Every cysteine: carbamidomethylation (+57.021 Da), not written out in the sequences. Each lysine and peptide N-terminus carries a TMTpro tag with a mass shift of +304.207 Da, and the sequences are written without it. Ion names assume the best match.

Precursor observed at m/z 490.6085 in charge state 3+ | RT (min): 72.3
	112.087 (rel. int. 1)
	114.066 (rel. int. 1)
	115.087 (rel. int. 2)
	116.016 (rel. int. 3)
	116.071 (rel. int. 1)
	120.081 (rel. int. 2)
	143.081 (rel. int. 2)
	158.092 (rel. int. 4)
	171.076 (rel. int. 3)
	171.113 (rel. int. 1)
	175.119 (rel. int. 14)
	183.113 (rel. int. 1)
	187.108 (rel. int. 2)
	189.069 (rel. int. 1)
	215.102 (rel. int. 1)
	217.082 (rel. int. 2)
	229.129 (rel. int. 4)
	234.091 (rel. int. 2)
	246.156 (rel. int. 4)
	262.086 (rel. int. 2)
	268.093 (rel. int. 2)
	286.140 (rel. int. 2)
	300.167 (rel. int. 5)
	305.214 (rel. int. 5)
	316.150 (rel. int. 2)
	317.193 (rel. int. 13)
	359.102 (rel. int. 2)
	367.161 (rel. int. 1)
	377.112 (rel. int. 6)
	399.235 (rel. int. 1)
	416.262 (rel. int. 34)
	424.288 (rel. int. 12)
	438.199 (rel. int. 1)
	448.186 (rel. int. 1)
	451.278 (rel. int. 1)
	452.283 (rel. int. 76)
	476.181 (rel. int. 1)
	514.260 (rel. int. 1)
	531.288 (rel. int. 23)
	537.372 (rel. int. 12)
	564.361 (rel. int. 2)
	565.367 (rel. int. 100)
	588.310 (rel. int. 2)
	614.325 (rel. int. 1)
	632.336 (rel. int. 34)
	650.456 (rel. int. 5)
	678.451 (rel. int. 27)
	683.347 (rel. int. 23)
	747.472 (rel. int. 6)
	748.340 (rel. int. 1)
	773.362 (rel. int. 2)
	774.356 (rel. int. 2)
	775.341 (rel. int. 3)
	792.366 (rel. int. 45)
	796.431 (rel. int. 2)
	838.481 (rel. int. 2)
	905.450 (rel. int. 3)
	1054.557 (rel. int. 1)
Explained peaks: 175.119 y1, 246.156 y2, 317.193 y3, 416.262 y4, 531.288 y5, 632.336 y6, 792.366 y7, 905.450 y8, 452.283 b1, 565.367 b2, 678.451 b3, 838.481 b4, 1054.557 b6, 158.092 y1-NH3, 229.129 y2-NH3, 300.167 y3-NH3, 399.235 y4-NH3, 514.260 y5-NH3, 614.325 y6-H2O, 774.356 y7-H2O, 775.341 y7-NH3, 424.288 a1, 537.372 a2, 650.456 a3, 115.087 AA-CO internal, 143.081 AA internal, 171.113 VA internal, 187.108 DV-CO internal, 215.102 DV internal, 217.082 TD internal, 234.091 CT-CO internal, 262.086 CT internal, 286.140 DVA internal, 316.150 TDV internal, 359.102 CTD-H2O internal, 377.112 CTD internal, 476.181 CTDV internal, 112.087 Imm-R-NH3, 120.081 Imm-F, 305.214 tag ion
Leading candidate: FLICTDVAAR
Reliability: 99%
Other possibilities: none
Modifications: only the fixed ones | Calculated monoisotopic mass: 1468.8033 Da | Share of listed intensity explained: 89% | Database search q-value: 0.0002 | Protein match: ATP-dependent RNA helicase DDX1 (Ddx1, Q641Y8) | Position in protein: 568-577 | Protein's organism: Rattus norvegicus

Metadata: Species: Rattus norvegicus. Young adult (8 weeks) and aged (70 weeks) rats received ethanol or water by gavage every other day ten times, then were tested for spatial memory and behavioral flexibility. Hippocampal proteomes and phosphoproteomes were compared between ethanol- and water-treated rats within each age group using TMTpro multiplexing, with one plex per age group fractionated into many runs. The sample: material: hippocampus; time: aged (70 weeks old at start); tmt mix: ethanol gavage and water gavage rats; fraction: 14. Proteins were digested with trypsin. The data come from Q Exactive HF.